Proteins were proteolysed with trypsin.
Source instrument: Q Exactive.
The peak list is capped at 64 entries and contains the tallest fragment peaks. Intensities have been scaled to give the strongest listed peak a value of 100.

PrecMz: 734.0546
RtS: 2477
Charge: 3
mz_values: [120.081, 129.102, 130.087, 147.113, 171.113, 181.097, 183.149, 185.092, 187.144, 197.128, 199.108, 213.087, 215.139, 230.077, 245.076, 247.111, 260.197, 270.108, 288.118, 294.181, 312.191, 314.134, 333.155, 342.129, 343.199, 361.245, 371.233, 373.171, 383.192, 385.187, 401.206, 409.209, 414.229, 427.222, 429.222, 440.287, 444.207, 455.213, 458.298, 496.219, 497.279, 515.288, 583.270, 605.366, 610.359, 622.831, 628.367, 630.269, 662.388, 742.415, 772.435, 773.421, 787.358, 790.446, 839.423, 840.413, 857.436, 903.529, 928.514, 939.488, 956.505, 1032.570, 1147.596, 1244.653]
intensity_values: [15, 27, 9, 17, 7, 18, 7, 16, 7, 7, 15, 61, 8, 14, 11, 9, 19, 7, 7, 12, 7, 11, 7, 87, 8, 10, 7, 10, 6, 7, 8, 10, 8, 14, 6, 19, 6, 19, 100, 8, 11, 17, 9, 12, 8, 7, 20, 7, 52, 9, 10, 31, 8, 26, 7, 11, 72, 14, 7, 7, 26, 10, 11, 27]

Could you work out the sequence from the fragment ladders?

Precursor (3+) at m/z 734.0546: neutral mass 2199.142 Da.

y series (read from the C-terminus; start 19.018, water plus a proton):
y1 147.113: +128.095 = K
y2 260.197: +113.084 = L/I
y3 361.245: +101.048 = T
y4 458.298: +97.053 = P
y5 605.366: +147.068 = F
y6 662.388: +57.022 = G
y7 790.446: +128.058 = Q
y8 903.529: +113.083 = L/I
y9 1032.570: +129.041 = E
y10 1147.596: +115.026 = D
y11 1244.653: +97.057 = P
Delta (MH+ - last y): 955.50 = residues not identified by this step

From a start of one proton (1.007), the b ions read from the N-terminal end:
b? 343.199: +342.192 = tentatively R + W, order unknown
b? 515.288: +172.089 = tentatively A + T, order unknown
b? 628.367: +113.079 = L/I
b? 742.415: +114.048 = N
b? 857.436: +115.021 = D
b? 956.505: +99.069 = V

So far the sequence reads <gap 342.192><gap 172.089>LNDVPDELQGFPTLK, with masses in place of the unread parts. L stands for leucine or isoleucine, which have the same mass.

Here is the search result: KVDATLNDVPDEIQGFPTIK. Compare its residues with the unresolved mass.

The gap of 342.192 is KVD, calculated 342.190.
The gap of 172.089 is AT, calculated 172.085.
The whole peptide comes to 2199.142 Da, against 2199.142 measured.

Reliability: near certain
Marked peaks:
ion	m/z
y_1	147.113
y_2	260.197
y_3	361.245
y_4	458.298
y_5	605.366
y_6	662.388
y_7	790.446
y_8	903.529
y_9	1032.570
y_10	1147.596
y_11	1244.653
y_11^2	622.831
b_3	343.199
b_5	515.288
b_6	628.367
b_7	742.415
b_8	857.436
b_8^2	429.222
b_9	956.505
y_1-H2O	129.102
y_1-NH3	130.087
y_4-H2O	440.287
y_5-H2O^2	294.181
y_7-H2O	772.435
y_7-NH3	773.421
b_4-NH3^2	199.108
b_6-H2O	610.359
b_8-H2O	839.423
b_8-NH3	840.413
a_9	928.514
int. PD-CO	185.092
int. TL-CO	187.144
int. VP	197.128
int. PD	213.087
int. TL	215.139
int. ND	230.077
int. DE	245.076
int. DAT-H2O	270.108
int. DAT	288.118
int. PTI	312.191
int. QGF	333.155
int. PDE	342.129
int. DATL	401.206
int. TLND	444.207
int. PDEI	455.213
int. PDEIQ	583.270
imm(F)	120.081